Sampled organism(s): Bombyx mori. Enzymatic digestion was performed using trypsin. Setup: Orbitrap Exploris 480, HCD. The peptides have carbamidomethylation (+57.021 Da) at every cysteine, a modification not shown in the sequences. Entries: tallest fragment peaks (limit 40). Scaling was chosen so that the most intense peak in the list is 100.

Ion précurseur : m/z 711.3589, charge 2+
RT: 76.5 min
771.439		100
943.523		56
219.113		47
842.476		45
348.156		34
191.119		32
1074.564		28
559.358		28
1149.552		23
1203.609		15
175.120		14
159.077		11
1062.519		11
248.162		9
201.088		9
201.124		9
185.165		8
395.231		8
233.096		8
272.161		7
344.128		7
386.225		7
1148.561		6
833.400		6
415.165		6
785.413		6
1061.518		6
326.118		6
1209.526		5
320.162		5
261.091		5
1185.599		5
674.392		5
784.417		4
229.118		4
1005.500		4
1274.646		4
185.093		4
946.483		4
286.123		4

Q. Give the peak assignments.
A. {"175.120": "y1 +R", "559.358": "y5", "674.392": "y6 +D", "771.439": "y7 +P", "386.225": "y7++", "842.476": "y8 +A", "943.523": "y9 +T", "1074.564": "y10 +M", "1203.609": "y11 +E", "1274.646": "y12 +A", "219.113": "b2 +FA", "348.156": "b3 +E", "1185.599": "y11-H2O", "191.119": "a2", "320.162": "a3", "201.088": "int AE", "233.096": "int MT", "261.091": "int EM"}

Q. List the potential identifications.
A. FAEMTAPDTAIVR (confident)

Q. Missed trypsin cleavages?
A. No, none.

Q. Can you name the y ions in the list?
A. y1, y5, y6, y7, y8, y9, y10, y11 and y12.